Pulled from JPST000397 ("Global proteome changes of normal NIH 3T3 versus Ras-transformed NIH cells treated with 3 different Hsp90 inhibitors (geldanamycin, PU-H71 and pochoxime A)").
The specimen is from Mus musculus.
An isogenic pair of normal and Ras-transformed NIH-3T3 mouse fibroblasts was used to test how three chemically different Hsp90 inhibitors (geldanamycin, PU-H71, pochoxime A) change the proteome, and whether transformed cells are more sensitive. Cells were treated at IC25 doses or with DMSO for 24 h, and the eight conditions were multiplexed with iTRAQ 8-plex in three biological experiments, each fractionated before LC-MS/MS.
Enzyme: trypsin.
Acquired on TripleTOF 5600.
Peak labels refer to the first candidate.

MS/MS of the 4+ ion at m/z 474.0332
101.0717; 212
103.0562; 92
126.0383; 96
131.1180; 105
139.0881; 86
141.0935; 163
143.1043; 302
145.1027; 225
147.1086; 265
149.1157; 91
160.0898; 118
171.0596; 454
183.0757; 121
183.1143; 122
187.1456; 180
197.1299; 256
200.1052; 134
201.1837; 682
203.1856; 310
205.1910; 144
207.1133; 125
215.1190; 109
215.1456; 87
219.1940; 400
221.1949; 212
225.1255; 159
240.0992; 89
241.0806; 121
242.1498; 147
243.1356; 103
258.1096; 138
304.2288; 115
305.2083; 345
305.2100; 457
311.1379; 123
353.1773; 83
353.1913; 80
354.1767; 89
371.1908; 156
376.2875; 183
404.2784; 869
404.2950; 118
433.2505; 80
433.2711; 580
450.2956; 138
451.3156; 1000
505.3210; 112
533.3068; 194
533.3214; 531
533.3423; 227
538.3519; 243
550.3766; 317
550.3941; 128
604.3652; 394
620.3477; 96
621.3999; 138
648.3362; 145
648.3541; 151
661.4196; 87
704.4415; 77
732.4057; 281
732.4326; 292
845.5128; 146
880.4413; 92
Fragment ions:
* 451.3156 = y1
* 404.2784 = b1
* 533.3214 = b2
* 604.3652 = b3
* 732.4326 = b4
* 101.0717 = imm(Q)
* 376.2875 = a1
* 845.5128 = b5
* 550.3941 = y2
* 505.3210 = a2
* 661.4196 = y3-17
Match: (itraq8)-VEAQLQELQVK(itraq8)
Match probability: 0.99
Chemical formula: C70[13C]14H145N21[15N]2O25; Monoisotopic mass: 1892.1192 Da; Error: -8.2 ppm; Explained intensity: 28%; Backbone bonds with an ion: 7 of 10; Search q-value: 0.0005; Protein: Myosin-9 (Myh9, Q8VDD5); Location: 1250-1260; Precursor neutral mass: 1892.104 Da; Order not fixed by the main ion series: Q6-Q9